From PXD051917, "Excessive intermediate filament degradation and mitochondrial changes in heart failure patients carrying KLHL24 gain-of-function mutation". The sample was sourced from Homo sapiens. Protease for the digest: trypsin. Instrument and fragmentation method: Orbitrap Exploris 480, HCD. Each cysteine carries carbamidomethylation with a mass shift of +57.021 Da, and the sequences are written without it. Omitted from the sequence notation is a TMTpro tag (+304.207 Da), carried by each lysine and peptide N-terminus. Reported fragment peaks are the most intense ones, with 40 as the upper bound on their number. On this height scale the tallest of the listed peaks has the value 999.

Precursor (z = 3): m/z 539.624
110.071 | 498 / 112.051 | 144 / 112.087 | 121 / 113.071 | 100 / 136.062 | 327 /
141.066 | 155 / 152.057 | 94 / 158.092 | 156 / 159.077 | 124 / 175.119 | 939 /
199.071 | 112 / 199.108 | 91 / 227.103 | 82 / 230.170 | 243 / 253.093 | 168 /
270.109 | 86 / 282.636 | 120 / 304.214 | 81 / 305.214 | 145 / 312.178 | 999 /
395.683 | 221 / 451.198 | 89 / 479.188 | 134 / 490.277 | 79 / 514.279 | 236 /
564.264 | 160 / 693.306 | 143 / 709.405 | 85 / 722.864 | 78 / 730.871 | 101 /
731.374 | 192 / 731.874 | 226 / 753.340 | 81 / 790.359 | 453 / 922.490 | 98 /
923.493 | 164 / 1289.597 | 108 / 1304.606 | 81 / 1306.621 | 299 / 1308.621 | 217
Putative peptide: SMDDQEKR
Assignment confidence: 98%
PTMs: only the fixed ones | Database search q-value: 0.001 | Protein's organism: Homo sapiens | Observed mass: 1615.850 Da | Order not fixed by the main ion series: S1-D3, Q5-E6
Peak assignments:
m/z 112.087: imm(R-NH3)
m/z 158.092: y1-NH3
m/z 175.119: y1
m/z 304.214: y2++
m/z 305.214: tag ion
m/z 490.277: y5++
m/z 753.340: b4